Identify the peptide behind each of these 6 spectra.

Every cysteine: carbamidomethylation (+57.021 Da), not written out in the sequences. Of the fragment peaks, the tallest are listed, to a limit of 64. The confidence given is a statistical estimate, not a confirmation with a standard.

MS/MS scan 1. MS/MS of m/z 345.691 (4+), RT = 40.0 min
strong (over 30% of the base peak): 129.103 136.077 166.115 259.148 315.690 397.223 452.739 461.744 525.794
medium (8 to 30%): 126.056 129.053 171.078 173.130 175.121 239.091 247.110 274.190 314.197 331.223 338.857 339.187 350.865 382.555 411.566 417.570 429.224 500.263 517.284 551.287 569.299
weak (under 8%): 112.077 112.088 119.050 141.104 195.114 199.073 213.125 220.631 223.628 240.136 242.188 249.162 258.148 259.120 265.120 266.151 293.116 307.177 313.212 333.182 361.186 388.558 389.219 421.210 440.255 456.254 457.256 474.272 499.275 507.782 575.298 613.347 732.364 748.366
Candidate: ESLKEYLADRR (prob. 99%)
Cleavages seen: 10 of 10; Protein: LON peptidase N-terminal domain and RING finger protein 1 (LONRF1, Q17RB8); Protein's organism: Homo sapiens; Observed mass: 1378.735 Da
Annotation:
ion	m/z
immonium R-17	112.088
immonium Y	136.077
y2^2	166.115
y1	175.121
b2-18	199.073
b4-18^2	220.631
y3^2	223.628
int(KE-18)	240.136
int(LK)	242.188
int(KE)	258.148
y4^2	259.148
int(EY-28)	265.120
int(EY)	293.116
y5-17^2	307.177
y2-18	313.212
y2-17	314.197
y5^2	315.690
y2	331.223
y8^3	350.865
y9^3	388.558
y6^2	397.223
y10^3	417.570
int(KEY)	421.210
y3-17	429.224
b4-18	440.255
y7-18^2	452.739
y7^2	461.744
y4-18	499.275
y4-17	500.263
y4	517.284
y8^2	525.794
b5-18	569.299
y5-17	613.347
b6-18	732.364

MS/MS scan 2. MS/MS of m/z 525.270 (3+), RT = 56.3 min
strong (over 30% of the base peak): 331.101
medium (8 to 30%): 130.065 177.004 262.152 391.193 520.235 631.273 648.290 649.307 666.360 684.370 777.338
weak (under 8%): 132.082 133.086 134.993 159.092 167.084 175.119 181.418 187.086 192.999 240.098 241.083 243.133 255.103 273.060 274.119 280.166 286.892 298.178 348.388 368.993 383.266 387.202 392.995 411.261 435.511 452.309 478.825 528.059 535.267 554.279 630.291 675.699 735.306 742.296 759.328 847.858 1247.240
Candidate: PSLISWLEQEESR (prob. 99%)
Cleavages seen: 9 of 12; Observed mass: 1572.788 Da
Annotation:
ion	m/z
immonium W	159.092
b2-18	167.084
y1	175.119
int(LE)	243.133
y2	262.152
int(SW)	274.119
b3-18	280.166
b3	298.178
a4	383.266
int(ISW)	387.202
y3	391.193
b4	411.261
y4	520.235
y5-18	630.291
y5-17	631.273
y5	648.290
b6-18	666.360
b6	684.370
y6-18	759.328
y6	777.338

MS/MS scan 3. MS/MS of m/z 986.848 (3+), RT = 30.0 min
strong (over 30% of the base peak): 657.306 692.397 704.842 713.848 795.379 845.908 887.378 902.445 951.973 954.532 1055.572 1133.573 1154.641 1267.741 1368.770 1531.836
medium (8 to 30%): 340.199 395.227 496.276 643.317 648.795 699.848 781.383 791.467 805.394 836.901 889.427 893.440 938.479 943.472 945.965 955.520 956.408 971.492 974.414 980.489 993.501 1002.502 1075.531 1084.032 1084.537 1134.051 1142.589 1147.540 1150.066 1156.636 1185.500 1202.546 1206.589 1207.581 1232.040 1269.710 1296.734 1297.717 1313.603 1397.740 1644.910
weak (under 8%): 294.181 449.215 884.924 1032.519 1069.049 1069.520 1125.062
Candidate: KRNEDEDSPNKLYTLVTYVPVTTFK isolated at M+1 (prob. 90%)
Cleavages seen: 16 of 24; Protein: Large ribosomal subunit protein eL31 (RPL31, P62899); Protein's organism: Homo sapiens; Observed mass: 2957.522 Da (M+1 peak)
Annotation:
ion	m/z
y2	294.181
int(PNK)	340.199
y3	395.227
y4	496.276
b5	643.317
b11-17^2	648.795
b11^2	657.306
y6	692.397
b12-18^2	704.842
b12^2	713.848
y7	791.467
b13^2	795.379
b14-18^2	836.901
b14^2	845.908
b7	887.378
b15-18^2	893.440
b15^2	902.445
b16-17^2	943.472
b16^2	951.973
y8	954.532
b8-18	956.408
b8	974.414
b17-18^2	993.501
b17^2	1002.502
y9	1055.572
b18-17^2	1075.531
b18^2	1084.032
b18^2 M+1	1084.537
b19-17^2	1125.062
b19^2	1133.573
y10	1154.641
b10	1185.500
y11	1267.741
b11	1313.603
y12	1368.770
y13	1531.836
y14	1644.910

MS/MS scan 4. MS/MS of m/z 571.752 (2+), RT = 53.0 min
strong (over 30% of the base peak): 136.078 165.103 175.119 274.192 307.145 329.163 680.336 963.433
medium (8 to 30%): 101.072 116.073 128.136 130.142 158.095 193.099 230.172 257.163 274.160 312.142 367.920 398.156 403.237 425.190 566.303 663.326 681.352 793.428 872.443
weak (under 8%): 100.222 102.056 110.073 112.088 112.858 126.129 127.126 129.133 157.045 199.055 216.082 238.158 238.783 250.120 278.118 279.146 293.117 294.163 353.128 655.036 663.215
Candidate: (+42.01)-M(+15.99)CLNYEVR (prob. 99%)
Cleavages seen: 6 of 7; Protein: Mucin-5AC (MUC5AC, P98088); Protein's organism: Homo sapiens; Observed mass: 1141.489 Da
Annotation:
ion	m/z
immonium E	102.056
immonium R-17	112.088
immonium Y	136.078
y1-17	158.095
y1	175.119
y2-17	257.163
y2	274.192
y3	403.237
y4	566.303
y5-17	663.326
y5	680.336
y6	793.428

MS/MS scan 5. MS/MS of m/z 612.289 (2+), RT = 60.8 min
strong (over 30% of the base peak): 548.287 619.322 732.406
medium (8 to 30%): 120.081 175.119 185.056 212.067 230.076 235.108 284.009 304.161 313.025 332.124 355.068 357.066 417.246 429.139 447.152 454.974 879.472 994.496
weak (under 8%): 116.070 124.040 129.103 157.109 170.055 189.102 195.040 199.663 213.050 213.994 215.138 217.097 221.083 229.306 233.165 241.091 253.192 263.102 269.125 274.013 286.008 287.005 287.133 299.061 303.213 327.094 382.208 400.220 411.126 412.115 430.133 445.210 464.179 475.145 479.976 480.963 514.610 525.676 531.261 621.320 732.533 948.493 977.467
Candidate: DNN(+0.98)FLAMLER (prob. 99%)
Cleavages seen: 8 of 9; Protein: Protein N-lysine methyltransferase METTL21A (METTL21A, Q8WXB1); Protein's organism: Homo sapiens; Observed mass: 1222.563 Da
Annotation:
ion	m/z
immonium F	120.081
y1-18	157.109
y1	175.119
b2-18	212.067
b2-17	213.050
b2	230.076
int(N(+0.98)F-28)	235.108
int(N(+0.98)F)	263.102
y2-17	287.133
y2	304.161
b3-18	327.094
y3-17	400.220
y3	417.246
int(AMLE)	445.210
b4-17	475.145
y4-17	531.261
y4	548.287
y5	619.322
y6	732.406
y7	879.472
y8-17	977.467
y8	994.496

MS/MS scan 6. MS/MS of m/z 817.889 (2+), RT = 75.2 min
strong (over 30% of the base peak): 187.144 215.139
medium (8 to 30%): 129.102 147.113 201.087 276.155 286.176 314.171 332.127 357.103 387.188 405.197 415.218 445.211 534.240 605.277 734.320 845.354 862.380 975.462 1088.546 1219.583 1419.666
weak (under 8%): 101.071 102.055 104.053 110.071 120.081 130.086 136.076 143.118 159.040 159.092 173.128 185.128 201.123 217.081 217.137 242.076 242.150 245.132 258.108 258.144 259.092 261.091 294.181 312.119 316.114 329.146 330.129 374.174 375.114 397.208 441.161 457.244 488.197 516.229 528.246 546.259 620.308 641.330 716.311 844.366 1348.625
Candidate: TLAEMLLQEAEEEK isolated at M+1 (prob. 90%)
Cleavages seen: 12 of 13; Protein: Olfactomedin-like protein 1 (OLFML1, Q6UWY5); Protein's organism: Homo sapiens; Observed mass: 1633.763 Da (M+1 peak)
Annotation:
ion	m/z
immonium Q	101.071
immonium E	102.055
immonium M	104.053
y1-18	129.102
y1-17	130.086
y1	147.113
int(LA)	185.128
a2	187.144
int(AE)	201.087
b2	215.139
int(ML-28)	217.137
int(LQ)	242.150
int(ML)	245.132
int(QE)	258.108
y2-18	258.144
int(EE)	259.092
int(EM)	261.091
y2	276.155
b3	286.176
int(EAE-18)	312.119
int(LAE)	314.171
int(QEA)	329.146
int(EAE)	330.129
int(AEM)	332.127
int(EML)	374.174
y3-18	387.188
b4-18	397.208
y3	405.197
b4	415.218
int(LAEM)	445.211
y4-18	516.229
b5-18	528.246
y4	534.240
b5	546.259
y5	605.277
b6-18	641.330
y6-18	716.311
y6	734.320
y7-18	844.366
y7-17	845.354
y7	862.380
y8	975.462
y9	1088.546
y10	1219.583
y11	1348.625
y12	1419.666

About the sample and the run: Biological source: Homo sapiens. Proteins were digested with trypsin. Fragmentation was carried out by HCD.